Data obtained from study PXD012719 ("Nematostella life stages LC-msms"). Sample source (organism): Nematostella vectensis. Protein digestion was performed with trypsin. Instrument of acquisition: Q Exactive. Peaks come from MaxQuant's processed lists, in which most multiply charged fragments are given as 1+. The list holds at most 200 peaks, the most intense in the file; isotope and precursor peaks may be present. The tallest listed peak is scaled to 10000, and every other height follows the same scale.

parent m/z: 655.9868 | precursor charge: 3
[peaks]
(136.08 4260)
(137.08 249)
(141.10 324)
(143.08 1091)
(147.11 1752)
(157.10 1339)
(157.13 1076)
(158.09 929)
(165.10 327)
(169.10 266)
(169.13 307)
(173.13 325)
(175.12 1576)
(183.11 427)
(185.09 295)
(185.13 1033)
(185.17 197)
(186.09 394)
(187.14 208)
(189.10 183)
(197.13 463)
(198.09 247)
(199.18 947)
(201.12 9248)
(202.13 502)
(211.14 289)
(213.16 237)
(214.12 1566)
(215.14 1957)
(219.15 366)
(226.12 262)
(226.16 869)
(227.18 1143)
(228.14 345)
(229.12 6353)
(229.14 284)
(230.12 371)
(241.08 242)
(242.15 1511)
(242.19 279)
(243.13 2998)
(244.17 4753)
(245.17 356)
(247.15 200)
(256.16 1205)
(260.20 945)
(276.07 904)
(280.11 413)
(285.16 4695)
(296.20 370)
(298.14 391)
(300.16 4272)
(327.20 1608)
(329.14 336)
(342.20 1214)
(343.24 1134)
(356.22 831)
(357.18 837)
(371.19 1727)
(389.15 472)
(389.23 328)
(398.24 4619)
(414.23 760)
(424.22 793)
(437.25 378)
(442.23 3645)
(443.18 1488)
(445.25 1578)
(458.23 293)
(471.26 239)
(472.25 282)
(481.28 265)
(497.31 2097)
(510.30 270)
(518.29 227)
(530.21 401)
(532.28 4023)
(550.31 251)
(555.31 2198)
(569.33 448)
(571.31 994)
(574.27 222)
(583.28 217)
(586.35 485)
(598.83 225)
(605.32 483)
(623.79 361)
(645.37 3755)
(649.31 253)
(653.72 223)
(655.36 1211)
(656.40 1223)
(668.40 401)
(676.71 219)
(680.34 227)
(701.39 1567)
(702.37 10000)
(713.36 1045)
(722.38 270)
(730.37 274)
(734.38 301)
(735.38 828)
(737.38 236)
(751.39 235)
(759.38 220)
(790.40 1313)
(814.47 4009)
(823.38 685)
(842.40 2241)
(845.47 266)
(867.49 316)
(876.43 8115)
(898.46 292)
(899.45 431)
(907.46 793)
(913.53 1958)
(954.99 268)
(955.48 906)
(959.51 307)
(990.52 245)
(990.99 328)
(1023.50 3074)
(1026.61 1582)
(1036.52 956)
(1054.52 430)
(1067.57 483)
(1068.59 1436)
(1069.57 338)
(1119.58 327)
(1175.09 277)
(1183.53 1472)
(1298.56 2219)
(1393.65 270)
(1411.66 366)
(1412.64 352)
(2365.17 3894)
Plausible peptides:
1. DLAAAILDC[Carbamidomethyl]FSSPSEEIK (confidence 0.99)
Modifications: carbamidomethylation on C9 | Explained intensity: 41% | Cleavages seen: 14 of 17 | Protein's organism: Nematostella vectensis | Residues the ladder does not order: D1-L2, S14-E15
Labelled peaks: y_1+ +K 147.11, y_2+ +I 260.20, y_3+ +E 389.23, y_5+ +SE 605.32, y_6+ +P 702.37, y_8+ +SS 876.43, y_9+ +F 1023.50, y_10+ +C[Carbamidomethyl] 1183.53, y_11+ +D 1298.56, y_12+ +L 1411.66, b_2+ +DL 229.12, b_3+ +A 300.16, b_4+ +A 371.19, b_5+ +A 442.23, b_6+ +I 555.31, b_7+ +L 668.40, y_2-H2O+ 242.19, y_12-H2O+ 1393.65, b_5-H2O+ 424.22, a_2+ 201.12, a_5+ 414.23, AAA internal 214.12, LAA internal 256.16, LAAA internal 327.20, ILD internal 342.20, LDC[Carbamidomethyl] internal 389.15, PSEE internal 443.18, a_2+ iso1 202.13, b_2+ iso1 230.12